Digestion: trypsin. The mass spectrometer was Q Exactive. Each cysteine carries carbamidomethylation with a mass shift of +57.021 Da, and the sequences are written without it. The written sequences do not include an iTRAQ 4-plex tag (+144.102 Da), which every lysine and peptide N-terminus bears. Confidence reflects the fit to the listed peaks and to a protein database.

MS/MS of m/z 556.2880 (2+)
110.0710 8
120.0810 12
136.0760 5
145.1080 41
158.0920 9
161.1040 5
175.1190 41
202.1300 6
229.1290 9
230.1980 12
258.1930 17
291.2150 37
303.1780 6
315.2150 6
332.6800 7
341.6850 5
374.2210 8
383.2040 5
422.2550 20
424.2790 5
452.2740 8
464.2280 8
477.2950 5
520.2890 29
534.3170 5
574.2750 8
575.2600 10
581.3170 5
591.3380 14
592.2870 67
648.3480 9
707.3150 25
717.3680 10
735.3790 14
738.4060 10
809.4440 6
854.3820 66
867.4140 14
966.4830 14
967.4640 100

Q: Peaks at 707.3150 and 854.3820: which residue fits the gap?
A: Peak-to-peak difference 147.0670; matches phenylalanine (F), residue mass 147.0684.

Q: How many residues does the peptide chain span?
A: The peptide has 8 residues.

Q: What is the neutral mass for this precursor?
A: 1110.561 Da, calculated as (m/z − 1.00728) × 2.

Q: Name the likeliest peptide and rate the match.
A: LFDQSMAR
Match confidence: 99%

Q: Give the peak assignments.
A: y1 175.12, y4 464.23, y5 592.29, y6 707.32, y7 854.38, b1 258.19, b3 520.29, b4 648.35, b5 735.38, y1-NH3 158.09, y2-NH3 229.13, y5-H2O 574.28, y5-NH3 575.26, b5-H2O 717.37, a1 230.20, imm F 120.08, intact tag 145.11